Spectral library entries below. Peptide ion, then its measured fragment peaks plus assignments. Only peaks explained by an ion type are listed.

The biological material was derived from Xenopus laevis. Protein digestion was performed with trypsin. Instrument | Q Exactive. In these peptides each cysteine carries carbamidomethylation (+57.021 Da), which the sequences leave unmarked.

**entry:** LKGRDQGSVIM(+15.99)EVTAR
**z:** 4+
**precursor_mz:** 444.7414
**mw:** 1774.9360
Peak m/z|INTENSITY|label
158.091|39|y(1)-NH3
173.092|32|TA internal
175.119|255|y(1)
246.156|111|y(2)
277.085|71|M(+15.99)E internal
330.177|75|y(3)-NH3
347.203|999|y(3)
421.726|145|b(8)++
428.741|84|p-CH4SO++++
462.258|178|b(9)-H2O++
471.262|758|b(9)++
527.804|626|b(10)++
557.306|103|y(5)-H2O
575.314|513|y(5)
601.327|164|b(11)++
658.353|92|y(6)-CH4SO
665.846|102|b(12)++
722.347|82|y(6)
824.440|32|b(8)-H2O
842.448|38|b(8)
913.521|32|a(9)
941.516|218|b(9)
1054.610|34|b(10)
END
Match confidence: very strong, 99%

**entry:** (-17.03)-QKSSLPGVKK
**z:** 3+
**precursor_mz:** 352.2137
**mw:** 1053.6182
Peak m/z|INTENSITY|label
74.061|16|y(1)++
86.097|999|Imm-L/I
129.102|628|y(1)-H2O
147.113|106|y(1)
155.082|104|b(3)-H2O++
222.124|52|b(2)-H2O
228.171|47|VK internal
240.134|181|b(2)
254.150|144|PGV internal
257.197|41|y(2)-H2O
264.679|549|y(5)++
275.208|146|y(2)
309.156|89|b(3)-H2O
327.165|59|b(3)
374.276|42|y(3)
382.246|84|PGVK internal
386.202|37|a(4)
396.188|180|b(4)-H2O
414.198|433|b(4)
431.297|341|y(4)
509.273|47|b(5)-H2O
528.351|480|y(5)
END
Match confidence: very strong, 99%

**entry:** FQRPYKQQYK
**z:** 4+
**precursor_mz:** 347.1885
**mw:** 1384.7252
Peak m/z|INTENSITY|label
101.071|56|Imm-Q
112.088|12|Imm-R-NH3
120.081|999|Imm-F
129.102|312|y(1)-H2O
130.087|72|y(1)-NH3
136.076|112|Imm-Y
147.113|90|y(1)
216.622|12|b(3)++
285.166|32|QR internal
292.165|12|y(2)-H2O
310.176|43|y(2)
370.872|70|y(8)+++
402.209|71|b(6)-NH3++
413.559|133|y(9)+++
421.209|40|y(3)-NH3
438.232|15|y(3)
477.756|13|y(7)++
545.286|36|QRPY internal
549.268|56|y(4)-NH3
566.293|38|y(4)
611.325|36|y(9)-NH3++
END
Match confidence: very strong, 99%